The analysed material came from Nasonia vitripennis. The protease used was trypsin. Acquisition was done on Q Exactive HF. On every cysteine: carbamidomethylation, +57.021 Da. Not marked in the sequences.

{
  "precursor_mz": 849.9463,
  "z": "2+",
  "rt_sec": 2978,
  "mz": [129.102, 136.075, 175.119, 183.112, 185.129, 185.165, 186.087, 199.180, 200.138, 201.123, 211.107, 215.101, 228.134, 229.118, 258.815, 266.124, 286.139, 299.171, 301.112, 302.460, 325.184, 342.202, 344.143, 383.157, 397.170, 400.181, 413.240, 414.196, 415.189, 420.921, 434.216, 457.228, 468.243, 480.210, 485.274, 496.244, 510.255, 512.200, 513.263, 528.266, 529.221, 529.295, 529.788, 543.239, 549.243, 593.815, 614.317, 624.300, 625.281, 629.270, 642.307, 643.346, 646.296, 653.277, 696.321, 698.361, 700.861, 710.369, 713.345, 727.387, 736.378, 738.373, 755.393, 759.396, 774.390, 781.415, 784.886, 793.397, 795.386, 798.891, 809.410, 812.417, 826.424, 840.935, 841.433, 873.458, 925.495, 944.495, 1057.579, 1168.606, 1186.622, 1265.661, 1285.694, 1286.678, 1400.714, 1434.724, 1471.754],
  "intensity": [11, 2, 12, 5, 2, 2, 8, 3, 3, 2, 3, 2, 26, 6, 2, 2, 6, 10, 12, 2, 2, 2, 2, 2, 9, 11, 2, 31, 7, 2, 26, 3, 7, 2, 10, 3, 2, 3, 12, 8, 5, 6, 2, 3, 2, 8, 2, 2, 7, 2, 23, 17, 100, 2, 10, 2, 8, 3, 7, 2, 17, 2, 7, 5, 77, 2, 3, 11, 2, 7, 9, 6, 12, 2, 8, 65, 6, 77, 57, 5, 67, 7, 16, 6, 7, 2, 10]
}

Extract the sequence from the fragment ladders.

Neutral mass 1697.878 Da (precursor m/z 849.9463, 2+).

Here is the y series, read from the C-terminus and starting from water plus a proton (19.018):
y1 175.119: +156.101 = R
y3 434.216: +259.097 = tentatively C(+57.02) + V, or M + Q, order unknown
y4 549.243: +115.027 = D
y5 646.296: +97.053 = P
y6 774.390: +128.094 = K
y7 873.458: +99.068 = V
y8 944.495: +71.037 = A
y9 1057.579: +113.084 = L/I
y10 1186.622: +129.043 = E
y11 1285.694: +99.072 = V
y12 1400.714: +115.020 = D
y13 1471.754: +71.040 = A
MH+ - last y ion: 227.13 = tentatively A + R, or L/I + N, or Q + V, order unknown

b series, N-terminal residue first, counted from a proton (1.007):
b2 228.134: +227.127 = tentatively A + R, or L/I + N, or Q + V, order unknown
b3 299.171: +71.037 = A
b4 414.196: +115.025 = D
b5 513.263: +99.067 = V
b6 642.307: +129.044 = E
b7 755.393: +113.086 = L/I
b8 826.424: +71.031 = A
b9 925.495: +99.071 = V
b(n) 1265.661: +340.166 = an unresolved gap
Interval from the last b ion to the full peptide (MH+ less H2O): 415.21 = an unresolved gap

Partial sequence: [gap 227.127]ADVELAVKPD[gap 259.097]R. Leu and Ile weigh the same, so both are written L.

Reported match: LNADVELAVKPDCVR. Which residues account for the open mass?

The gap of 227.127 is LN, calculated 227.127.
The gap of 259.097 is C[Carbamidomethyl]V, calculated 259.099.
The peptide's calculated mass is 1697.877 Da.

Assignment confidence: 99%
Annotated peaks:
175.119 → y1
185.129 → internal-LA
186.087 → internal-NA
200.138 → a2
201.123 → internal-VE-CO
211.107 → b2-NH3
215.101 → internal-DV
228.134 → b2
229.118 → internal-VE
286.139 → internal-ADV
299.171 → b3
301.112 → internal-NAD
342.202 → internal-VEL
344.143 → internal-DVE
397.170 → b4-NH3
400.181 → internal-NADV
413.240 → internal-VELA
414.196 → b4
434.216 → y3
457.228 → internal-DVEL
513.263 → b5
529.295 → y9++
549.243 → y4
593.815 → y10++
614.317 → a6
624.300 → b6-H2O
625.281 → b6-NH3
629.270 → y5-NH3
642.307 → b6
643.346 → y11++
646.296 → y5
700.861 → y12++
736.378 → y13++
755.393 → b7
774.390 → y6
784.886 → y14-NH3++
793.397 → y14++
826.424 → b8
840.935 → prec-H2O++
841.433 → prec-NH3++
873.458 → y7
925.495 → b9
944.495 → y8
1057.579 → y9
1168.606 → y10-H2O
1186.622 → y10
1265.661 → b12
1285.694 → y11
1400.714 → y12
1471.754 → y13